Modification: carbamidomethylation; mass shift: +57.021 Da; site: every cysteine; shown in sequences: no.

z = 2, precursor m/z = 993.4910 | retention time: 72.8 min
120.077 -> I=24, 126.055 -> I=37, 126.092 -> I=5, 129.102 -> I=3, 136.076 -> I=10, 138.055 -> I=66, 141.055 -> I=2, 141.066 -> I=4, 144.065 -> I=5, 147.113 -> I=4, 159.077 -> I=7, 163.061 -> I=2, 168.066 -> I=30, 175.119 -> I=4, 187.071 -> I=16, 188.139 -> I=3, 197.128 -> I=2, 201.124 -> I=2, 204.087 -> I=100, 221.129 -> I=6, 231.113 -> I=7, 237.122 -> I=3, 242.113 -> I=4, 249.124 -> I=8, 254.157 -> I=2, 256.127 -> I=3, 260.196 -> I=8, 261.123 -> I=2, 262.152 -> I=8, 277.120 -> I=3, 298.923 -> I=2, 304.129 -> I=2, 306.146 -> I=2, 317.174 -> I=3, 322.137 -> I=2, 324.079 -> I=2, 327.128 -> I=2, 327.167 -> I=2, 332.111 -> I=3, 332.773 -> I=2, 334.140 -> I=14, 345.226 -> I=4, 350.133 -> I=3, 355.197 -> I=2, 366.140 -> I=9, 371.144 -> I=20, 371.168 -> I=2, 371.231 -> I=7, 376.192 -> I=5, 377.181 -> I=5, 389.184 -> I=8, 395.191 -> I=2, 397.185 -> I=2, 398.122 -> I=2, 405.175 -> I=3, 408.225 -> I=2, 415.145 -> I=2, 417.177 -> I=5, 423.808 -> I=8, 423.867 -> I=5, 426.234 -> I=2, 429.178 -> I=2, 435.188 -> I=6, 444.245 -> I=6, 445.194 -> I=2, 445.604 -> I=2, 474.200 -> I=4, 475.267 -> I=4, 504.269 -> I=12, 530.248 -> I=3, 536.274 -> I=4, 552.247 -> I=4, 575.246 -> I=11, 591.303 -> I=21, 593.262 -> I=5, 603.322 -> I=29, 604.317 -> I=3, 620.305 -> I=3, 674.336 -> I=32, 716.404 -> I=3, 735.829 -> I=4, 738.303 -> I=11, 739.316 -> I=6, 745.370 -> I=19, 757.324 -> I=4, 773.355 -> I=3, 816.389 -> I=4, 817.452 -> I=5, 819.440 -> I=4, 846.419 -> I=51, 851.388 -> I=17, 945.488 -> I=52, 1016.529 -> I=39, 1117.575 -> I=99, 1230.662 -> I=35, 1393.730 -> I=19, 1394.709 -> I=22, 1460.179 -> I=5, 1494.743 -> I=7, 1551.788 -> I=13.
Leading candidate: GEFTGTYITAVTATSN(-17.03)EIK
Probability: 70%
Next best: -
Assigned peaks: 147.113 y1 | 260.196 y2 | 674.336 y6 | 745.370 y7 | 846.419 y8 | 945.488 y9 | 1016.529 y10 | 1117.575 y11 | 1230.662 y12 | 1393.730 y13 | 1551.788 y15 | 187.071 b2 | 334.140 b3 | 435.188 b4 | 593.262 b6 | 129.102 y1-H2O | 371.231 y3-H2O | 417.177 b4-H2O | 474.200 b5-H2O | 575.246 b6-H2O | 738.303 b7-H2O | 851.388 b8-H2O | 159.077 a2 | 306.146 a3 | 201.124 internal VT | 221.129 internal FT-CO | 231.113 internal FT-H2O | 249.124 internal FT | 277.120 internal EF | 304.129 internal GTY-H2O | 322.137 internal GTY | 415.145 internal TSN(-17.03)E | 136.076 Imm-Y

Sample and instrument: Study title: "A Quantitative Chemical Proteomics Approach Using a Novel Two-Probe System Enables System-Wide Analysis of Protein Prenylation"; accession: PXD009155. Species in the dataset: Homo sapiens and Mus musculus. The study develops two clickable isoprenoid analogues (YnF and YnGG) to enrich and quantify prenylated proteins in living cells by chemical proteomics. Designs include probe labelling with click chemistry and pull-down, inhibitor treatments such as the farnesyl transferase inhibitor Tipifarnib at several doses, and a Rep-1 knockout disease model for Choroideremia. Peptides were generated by digestion with trypsin. Instrument: Q Exactive.